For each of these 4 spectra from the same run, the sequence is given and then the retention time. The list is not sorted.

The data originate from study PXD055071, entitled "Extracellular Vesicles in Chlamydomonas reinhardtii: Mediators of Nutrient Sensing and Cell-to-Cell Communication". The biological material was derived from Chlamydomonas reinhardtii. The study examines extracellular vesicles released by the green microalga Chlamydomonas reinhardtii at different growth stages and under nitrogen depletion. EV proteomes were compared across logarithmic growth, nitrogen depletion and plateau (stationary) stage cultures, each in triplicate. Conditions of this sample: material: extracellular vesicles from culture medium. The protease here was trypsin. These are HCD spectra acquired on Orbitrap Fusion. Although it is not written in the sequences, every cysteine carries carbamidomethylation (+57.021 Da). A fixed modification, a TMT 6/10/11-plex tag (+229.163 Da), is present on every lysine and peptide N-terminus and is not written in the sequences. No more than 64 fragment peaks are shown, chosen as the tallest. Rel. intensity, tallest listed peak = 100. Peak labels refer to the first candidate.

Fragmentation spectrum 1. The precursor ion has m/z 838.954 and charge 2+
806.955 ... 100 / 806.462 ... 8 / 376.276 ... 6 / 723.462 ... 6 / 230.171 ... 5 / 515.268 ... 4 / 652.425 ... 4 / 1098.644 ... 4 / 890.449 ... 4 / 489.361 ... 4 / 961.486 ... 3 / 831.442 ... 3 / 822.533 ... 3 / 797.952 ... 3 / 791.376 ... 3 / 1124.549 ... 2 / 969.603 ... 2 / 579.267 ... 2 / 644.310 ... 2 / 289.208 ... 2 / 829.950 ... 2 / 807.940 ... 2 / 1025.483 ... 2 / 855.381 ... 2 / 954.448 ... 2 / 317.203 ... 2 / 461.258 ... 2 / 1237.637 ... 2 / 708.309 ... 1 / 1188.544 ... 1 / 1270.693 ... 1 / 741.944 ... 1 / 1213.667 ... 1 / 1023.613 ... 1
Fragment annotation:
y1	376.276
y2	489.361
y3	652.425
y4	723.462
y5	822.533
y6	969.603
y7	1098.644
y8	1213.667
b1	317.203
b3	579.267
b4	708.309
b5	855.381
b6	954.448
b7	1025.483
b8	1188.544
b3-CH4SO	515.268
b4-CH4SO	644.310
b5-CH4SO	791.376
b6-CH4SO	890.449
b7-CH4SO	961.486
b8-CH4SO	1124.549
b9-CH4SO	1237.637
a1	289.208
precursor-CH4SO^2+	806.955
precursor-H2O^2+	829.950
tag ion	230.171
Rank 1: SM[+15.9949]DEFVAYLK
Confidence: very high
Retention time: 28.1 min

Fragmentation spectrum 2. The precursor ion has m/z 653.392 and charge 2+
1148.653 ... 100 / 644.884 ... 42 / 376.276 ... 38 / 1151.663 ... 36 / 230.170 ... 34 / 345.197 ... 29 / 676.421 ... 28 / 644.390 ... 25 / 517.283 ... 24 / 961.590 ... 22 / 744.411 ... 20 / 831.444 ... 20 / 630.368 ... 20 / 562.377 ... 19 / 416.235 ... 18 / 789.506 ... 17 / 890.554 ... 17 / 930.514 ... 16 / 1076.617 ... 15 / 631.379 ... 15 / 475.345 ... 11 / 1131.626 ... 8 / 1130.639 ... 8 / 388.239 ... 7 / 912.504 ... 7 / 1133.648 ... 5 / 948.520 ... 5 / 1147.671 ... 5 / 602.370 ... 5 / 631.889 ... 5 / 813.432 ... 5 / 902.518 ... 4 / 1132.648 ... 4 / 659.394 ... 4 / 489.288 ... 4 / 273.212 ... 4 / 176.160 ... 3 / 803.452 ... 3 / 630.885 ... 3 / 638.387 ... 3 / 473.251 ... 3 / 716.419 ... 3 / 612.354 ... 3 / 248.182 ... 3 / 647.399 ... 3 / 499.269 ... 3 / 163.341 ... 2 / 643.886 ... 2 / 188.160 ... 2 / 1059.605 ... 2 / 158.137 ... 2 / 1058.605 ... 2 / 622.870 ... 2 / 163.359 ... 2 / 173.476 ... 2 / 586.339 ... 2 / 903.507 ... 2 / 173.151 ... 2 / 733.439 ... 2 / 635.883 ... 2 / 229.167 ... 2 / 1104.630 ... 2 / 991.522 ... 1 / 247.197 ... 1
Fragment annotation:
y1	376.276
y2	475.345
y3	562.377
y4	676.421
y5	789.506
y6	890.554
y7	961.590
b1	345.197
b2	416.235
b3	517.283
b4	630.368
b5	744.411
b6	831.444
b7	930.514
y4-NH3	659.394
b3-H2O	499.269
b4-H2O	612.354
b6-H2O	813.432
b7-H2O	912.504
a2	388.239
a3	489.288
a4	602.370
a5	716.419
a6	803.452
a7	902.518
precursor-H2O^2+	644.390
precursor-NH3^2+	644.884
tag ion	230.170
Rank 1: DATLNSVK
Confidence: very high
Retention time: 14.3 min

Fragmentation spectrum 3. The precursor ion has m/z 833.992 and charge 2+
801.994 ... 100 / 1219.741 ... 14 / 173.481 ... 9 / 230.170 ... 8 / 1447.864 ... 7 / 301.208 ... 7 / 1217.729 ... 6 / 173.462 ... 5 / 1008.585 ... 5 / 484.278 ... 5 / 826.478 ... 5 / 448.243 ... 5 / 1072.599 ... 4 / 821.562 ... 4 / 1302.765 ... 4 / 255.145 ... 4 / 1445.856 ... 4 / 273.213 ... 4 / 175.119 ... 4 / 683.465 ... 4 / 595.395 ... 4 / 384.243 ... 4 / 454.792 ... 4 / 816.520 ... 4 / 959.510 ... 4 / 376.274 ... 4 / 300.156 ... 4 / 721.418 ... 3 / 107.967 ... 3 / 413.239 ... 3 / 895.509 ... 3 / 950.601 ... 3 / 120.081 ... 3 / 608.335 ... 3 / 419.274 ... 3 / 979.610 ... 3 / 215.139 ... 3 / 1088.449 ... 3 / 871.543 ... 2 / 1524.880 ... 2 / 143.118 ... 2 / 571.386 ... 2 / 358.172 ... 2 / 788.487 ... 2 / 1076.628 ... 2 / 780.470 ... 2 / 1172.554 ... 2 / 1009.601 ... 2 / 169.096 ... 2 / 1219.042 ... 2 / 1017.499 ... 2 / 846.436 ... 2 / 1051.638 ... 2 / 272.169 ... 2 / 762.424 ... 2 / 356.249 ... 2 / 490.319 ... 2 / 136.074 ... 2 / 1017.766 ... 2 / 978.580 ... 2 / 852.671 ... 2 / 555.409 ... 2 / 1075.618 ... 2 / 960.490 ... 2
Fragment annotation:
y1	175.119
y2	272.169
y5	595.395
y7	821.562
y8	950.601
y9	1051.638
y11	1219.741
b1	301.208
b2	448.243
b6	846.436
b7	959.510
b8	1072.599
y2-NH3	255.145
b2-CH4SO	384.243
b7-CH4SO	895.509
a1	273.213
precursor-CH4SO^2+	801.994
tag ion	230.170
Rank 1: AM[+15.9949]PATELIPLLPR
Confidence: very high
Retention time: 33.1 min

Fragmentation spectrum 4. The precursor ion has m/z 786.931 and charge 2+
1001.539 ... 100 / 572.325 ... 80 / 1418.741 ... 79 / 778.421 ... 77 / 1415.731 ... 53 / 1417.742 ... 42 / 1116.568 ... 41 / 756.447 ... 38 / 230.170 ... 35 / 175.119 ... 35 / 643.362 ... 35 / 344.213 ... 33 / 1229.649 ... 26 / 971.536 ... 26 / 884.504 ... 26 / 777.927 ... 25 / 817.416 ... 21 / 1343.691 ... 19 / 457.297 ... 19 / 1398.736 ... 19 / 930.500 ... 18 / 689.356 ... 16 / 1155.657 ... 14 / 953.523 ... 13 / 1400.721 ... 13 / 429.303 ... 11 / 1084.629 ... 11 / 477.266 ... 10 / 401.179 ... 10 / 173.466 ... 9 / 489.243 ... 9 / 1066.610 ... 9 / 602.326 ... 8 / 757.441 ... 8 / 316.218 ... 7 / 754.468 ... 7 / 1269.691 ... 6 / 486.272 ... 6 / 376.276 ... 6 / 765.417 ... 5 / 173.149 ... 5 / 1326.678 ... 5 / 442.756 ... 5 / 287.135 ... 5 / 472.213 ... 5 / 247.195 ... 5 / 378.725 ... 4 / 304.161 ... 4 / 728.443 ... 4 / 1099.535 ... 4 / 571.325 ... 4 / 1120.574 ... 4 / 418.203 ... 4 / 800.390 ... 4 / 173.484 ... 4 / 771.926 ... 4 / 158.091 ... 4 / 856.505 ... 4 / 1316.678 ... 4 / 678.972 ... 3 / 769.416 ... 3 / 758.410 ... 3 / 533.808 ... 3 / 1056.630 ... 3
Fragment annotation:
y1	175.119
y2	304.161
y3	418.203
y4	489.243
y5	602.326
y6	689.356
y7	817.416
y8	930.500
y9	1001.539
y10	1116.568
y11	1229.649
b1	344.213
b2	457.297
b3	572.325
b4	643.362
b5	756.447
b6	884.504
b7	971.536
b8	1084.629
b9	1155.657
b10	1269.691
b11	1398.736
y1-NH3	158.091
y2-NH3	287.135
y3-NH3	401.179
y4-NH3	472.213
y7-NH3	800.390
y10-NH3	1099.535
b7-H2O	953.523
b8-H2O	1066.610
a1	316.218
a2	429.303
a6	856.505
a8	1056.630
precursor-H2O^2+	777.927
precursor-NH3^2+	778.421
tag ion	230.170
Rank 1: NLDALQSLANER
Confidence: very high
Retention time: 25.3 min